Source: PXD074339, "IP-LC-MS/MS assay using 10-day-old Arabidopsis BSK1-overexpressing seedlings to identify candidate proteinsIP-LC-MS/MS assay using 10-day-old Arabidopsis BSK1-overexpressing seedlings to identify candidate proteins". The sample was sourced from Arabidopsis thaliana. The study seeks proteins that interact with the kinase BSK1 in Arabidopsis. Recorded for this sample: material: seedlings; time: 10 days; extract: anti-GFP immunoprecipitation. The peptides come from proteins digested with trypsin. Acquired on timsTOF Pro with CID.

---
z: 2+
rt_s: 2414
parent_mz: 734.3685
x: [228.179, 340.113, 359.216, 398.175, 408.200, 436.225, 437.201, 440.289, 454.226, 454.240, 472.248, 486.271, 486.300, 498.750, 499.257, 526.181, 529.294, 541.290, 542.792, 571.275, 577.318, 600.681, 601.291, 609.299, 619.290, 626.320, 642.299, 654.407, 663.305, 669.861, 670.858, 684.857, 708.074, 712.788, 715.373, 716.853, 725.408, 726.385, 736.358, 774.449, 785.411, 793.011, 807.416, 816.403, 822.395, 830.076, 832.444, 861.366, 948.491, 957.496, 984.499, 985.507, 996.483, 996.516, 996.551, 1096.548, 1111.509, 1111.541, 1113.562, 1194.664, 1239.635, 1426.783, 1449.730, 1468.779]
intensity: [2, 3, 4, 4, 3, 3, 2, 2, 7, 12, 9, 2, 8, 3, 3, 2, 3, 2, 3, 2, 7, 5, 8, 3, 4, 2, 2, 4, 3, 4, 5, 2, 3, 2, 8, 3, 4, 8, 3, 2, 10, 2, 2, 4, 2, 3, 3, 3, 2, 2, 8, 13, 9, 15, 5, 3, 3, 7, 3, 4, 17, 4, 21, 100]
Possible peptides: {"EVKDPNAIFC[Carbamidomethyl]FK": 0.90}
Mods: carbamidomethylation on C10 | Chemical formula: C67H102N16O19S | Precursor mass error: -0.2 ppm | Intensity explained: 23% | Bond coverage: 6 of 11 | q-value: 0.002 | Precursor neutral mass: 1466.722 Da | Termini: one end was not made by the enzyme
Ion assignments: 1239.635 is y10; 996.516 is b9-H2O; 785.411 is y6; 996.483 is y8; 472.248 is b4; 601.291 is y4; 454.226 is b4-H2O; 669.861 is y11++; 398.175 is internal DPNA; 736.358 is b7-H2O; 1111.509 is y9; 499.257 is b9-NH3++; 498.750 is y8++